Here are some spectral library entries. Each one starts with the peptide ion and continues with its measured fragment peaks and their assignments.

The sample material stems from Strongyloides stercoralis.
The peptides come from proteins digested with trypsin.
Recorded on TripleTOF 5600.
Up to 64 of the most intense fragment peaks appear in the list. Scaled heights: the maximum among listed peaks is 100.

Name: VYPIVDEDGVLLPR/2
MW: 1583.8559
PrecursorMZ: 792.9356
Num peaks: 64
136.0740 9 imm Y
183.1489 17 PI-CO internal
211.1429 17 PI internal
235.1433 13 a2
263.1407 10 b2
272.1705 23 y2
310.2130 7 PIV internal
360.1924 6 b3
375.2241 4
385.2538 11 y3
425.2302 6
473.2794 4 b4
498.3376 7 y4
502.2527 4
514.2729 5
554.2700 5
572.3365 4 b5
644.4078 5
644.4344 4
654.4369 20 y6
654.4654 6
669.3083 5 PIVDED internal
699.3545 5
706.4485 4
711.3489 5
743.4063 5 y13 2+
757.4891 7
769.4324 5
769.4505 8 y7
769.4668 11
783.9565 4
797.4111 4
825.3999 5
856.4947 6
885.5820 6
898.4932 18 y8
898.5205 9
938.4885 6
995.5135 5 y9-H2O
1013.4937 19
1013.5336 41 y9
1013.5654 12
1014.5493 6
1071.5906 4
1071.6205 9
1071.6609 8
1112.5917 96 y10
1112.6488 23
1192.5510 4
1200.6354 6 b11
1200.6704 10
1225.6736 12 y11
1225.7111 11
1304.7140 8 y12-H2O
1322.6896 15
1322.7285 30
1322.7340 100 y12
1322.7588 21
1322.8033 6
1323.7823 6
1370.7393 5
1418.7775 4
1485.8553 5
1566.8562 6
Confidence: 99%

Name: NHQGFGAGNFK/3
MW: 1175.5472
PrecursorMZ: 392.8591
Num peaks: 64
110.0701 23 imm H
120.0796 74 imm F
120.0919 19
121.0848 13 imm F isotope
129.1038 21 y1-H2O
130.0856 13 y1-NH3
136.0759 15
143.1188 15
147.1055 13
171.1151 14
172.0715 18 GN internal
201.1247 18
227.0974 14
231.1255 12
234.1249 14
235.0819 26 b2-NH3
252.1116 42 b2
278.6375 18
288.1189 13
305.1193 14
307.6598 14
308.1742 32
338.1995 12
340.1789 15
351.1436 18
359.2140 21
363.1396 15 b3-NH3
364.1979 12
380.1602 13
381.5260 8
403.1287 18
419.1917 33
420.1671 23 b4-NH3
437.1778 23
437.1915 68 b4
465.2258 15
465.2508 91 y4
480.2756 19
519.2896 10
522.2151 13
536.2860 47 y5
536.3091 15
539.2352 21
557.2635 12
558.2708 13
566.2424 23 b5-H2O
566.2726 31
567.2252 13 b5-NH3
578.3389 12
579.3293 22
584.2674 18 b5
593.2930 23
593.3108 100 y6
614.3527 18
615.3585 52
641.2813 15 b6
642.2866 19
646.4059 10
656.3526 11
723.3029 15
785.3689 30
785.4724 39
785.5073 41
989.5602 18
Confidence: 99%

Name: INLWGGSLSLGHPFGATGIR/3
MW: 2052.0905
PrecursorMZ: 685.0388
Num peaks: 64
120.0794 3 imm F
159.0958 4
200.1428 4 a2
201.1244 6 SL internal
211.1123 4
228.1347 59 b2
233.1630 4
272.1727 4
296.1991 4
300.1753 5
341.2197 22 b3
341.2401 4
344.1450 3
414.2099 6
456.2282 4
482.2726 13
482.3042 5
483.2955 4
499.3004 9 y5-H2O
527.3010 6 b4
574.3362 6 y6
584.3292 4 b5
603.3241 4
709.3517 9
818.4283 21
818.4556 56 y8
818.4916 16
819.4814 5
841.8058 3
878.4340 4
895.4218 4
895.4709 5
913.4706 9
913.5346 4
955.5151 14 y9
970.5092 3 y19 2+
971.0098 5 y19 2+ isotope
976.4989 4
996.5701 5
1009.5392 4
1012.5103 7
1012.5300 16 y10
1012.5598 8
1085.6014 4
1085.6118 6
1125.6057 5
1125.6155 4 y11
1126.6295 6
1140.5291 5
1212.6348 8
1212.6432 5 y12
1212.6768 11
1412.7759 4 y14
1469.7806 14 y15
1469.8152 12
1526.8148 100 y16
1526.8303 5
1527.8928 7
1712.8905 79 y17
1712.9819 10
1825.9871 26 y18
2036.0890 7
2053.1155 16 p
2376.3862 4
Confidence: 99%